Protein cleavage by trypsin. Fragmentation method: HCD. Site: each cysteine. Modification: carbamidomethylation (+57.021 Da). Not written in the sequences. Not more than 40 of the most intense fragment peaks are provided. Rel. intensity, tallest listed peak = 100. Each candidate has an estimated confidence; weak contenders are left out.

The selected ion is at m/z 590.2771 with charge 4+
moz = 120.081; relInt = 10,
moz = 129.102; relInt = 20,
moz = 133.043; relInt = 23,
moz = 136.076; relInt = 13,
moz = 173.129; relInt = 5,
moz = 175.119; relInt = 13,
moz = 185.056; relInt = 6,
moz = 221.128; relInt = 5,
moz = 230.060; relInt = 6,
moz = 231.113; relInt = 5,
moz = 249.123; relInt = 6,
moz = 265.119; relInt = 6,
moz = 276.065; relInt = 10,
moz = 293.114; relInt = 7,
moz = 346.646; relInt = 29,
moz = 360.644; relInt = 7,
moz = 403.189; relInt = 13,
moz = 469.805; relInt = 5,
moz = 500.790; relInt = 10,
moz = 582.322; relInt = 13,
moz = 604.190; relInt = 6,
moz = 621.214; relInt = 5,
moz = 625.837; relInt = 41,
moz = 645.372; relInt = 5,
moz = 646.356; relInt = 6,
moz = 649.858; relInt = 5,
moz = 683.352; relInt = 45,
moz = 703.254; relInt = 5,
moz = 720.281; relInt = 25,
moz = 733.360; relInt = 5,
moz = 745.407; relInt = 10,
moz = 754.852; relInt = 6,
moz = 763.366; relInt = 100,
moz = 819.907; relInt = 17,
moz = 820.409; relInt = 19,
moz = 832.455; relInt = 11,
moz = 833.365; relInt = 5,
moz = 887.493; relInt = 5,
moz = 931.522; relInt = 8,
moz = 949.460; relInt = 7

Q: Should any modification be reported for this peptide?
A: The answer is no.

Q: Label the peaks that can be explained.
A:
m/z 175.12: y1
m/z 745.41: y6
m/z 500.79: y8^2+
m/z 582.32: y9^2+
m/z 625.84: y10^2+
m/z 683.35: y11^2+
m/z 763.37: y12^2+
m/z 819.91: y13^2+
m/z 949.46: y15^2+
m/z 733.36: y18^3+
m/z 276.07: b2
m/z 621.21: b5
m/z 720.28: b6
m/z 360.64: b6^2+
m/z 833.37: b7
m/z 754.85: y12-17^2+
m/z 604.19: b5-17
m/z 703.25: b6-17
m/z 133.04: a1
m/z 136.08: Y immonium
m/z 820.41: y13^2+ isotope

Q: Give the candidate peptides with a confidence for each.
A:
1. CDGKCVICDSYVRPCTLVR - near certain, 99%

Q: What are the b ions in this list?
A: b2, b5, b6 and b7.

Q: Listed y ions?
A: y1, y6, y8, y9, y10, y11, y12, y13, y15 and y18.

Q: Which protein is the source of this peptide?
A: PHD finger-like domain-containing protein 5A (PHF5A, Q7RTV0), residues 26 to 44.

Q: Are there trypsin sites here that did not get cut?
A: 1 altogether: after K4.